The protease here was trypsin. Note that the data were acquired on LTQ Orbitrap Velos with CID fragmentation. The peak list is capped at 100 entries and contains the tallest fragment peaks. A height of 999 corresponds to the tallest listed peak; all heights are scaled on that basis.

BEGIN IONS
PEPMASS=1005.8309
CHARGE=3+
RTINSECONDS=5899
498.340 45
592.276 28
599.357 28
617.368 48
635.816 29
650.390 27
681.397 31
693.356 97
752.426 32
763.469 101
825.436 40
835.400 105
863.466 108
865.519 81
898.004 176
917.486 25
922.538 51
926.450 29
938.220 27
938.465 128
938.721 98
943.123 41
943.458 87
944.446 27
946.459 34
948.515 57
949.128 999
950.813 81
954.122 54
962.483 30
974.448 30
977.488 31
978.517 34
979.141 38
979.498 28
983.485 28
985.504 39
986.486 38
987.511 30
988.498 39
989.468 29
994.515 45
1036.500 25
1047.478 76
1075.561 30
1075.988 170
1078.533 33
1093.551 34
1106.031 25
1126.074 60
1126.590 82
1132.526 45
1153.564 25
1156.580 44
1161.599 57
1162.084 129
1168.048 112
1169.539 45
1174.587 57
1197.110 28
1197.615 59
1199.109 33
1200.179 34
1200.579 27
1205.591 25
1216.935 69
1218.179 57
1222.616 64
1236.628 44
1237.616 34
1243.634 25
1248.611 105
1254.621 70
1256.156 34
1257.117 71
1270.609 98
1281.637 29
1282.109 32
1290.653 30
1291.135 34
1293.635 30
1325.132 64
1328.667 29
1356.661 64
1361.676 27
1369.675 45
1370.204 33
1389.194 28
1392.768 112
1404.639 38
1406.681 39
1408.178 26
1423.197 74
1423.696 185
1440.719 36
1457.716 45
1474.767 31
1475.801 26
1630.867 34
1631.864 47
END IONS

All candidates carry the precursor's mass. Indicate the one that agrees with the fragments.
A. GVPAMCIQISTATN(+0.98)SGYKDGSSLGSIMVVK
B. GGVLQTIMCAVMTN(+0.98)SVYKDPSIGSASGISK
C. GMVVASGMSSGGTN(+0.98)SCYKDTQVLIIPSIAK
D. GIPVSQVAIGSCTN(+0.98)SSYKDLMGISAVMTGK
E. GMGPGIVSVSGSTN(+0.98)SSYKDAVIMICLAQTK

It's D: GIPVSQVAIGSCTN(+0.98)SSYKDLMGISAVMTGK. b and y ions that find a matching peak: 1 for A, 0 for B, 0 for C, 20 for D and 1 for E.

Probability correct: 90%
Explained peaks: 681.397: b7, 693.356: y7, 752.426: b8, 863.466: y9, 865.519: b9, 922.538: b10, 943.458: y18-H2O^2, 946.459: b19-NH3^2, 949.128: y28^3, 977.488: y10-NH3, 994.515: y10, 1047.478: y20^2, 1075.988: y21^2, 1132.526: y22^2, 1153.564: b23-NH3^2, 1162.084: b23^2, 1168.048: y23^2, 1205.591: b24^2, 1222.616: y12, 1281.637: y25^2, 1282.109: b26-NH3^2, 1290.653: b26^2, 1325.132: y26^2, 1328.667: b14, 1406.681: b28^2, 1423.197: y28^2, 1423.696: y28^2 iso1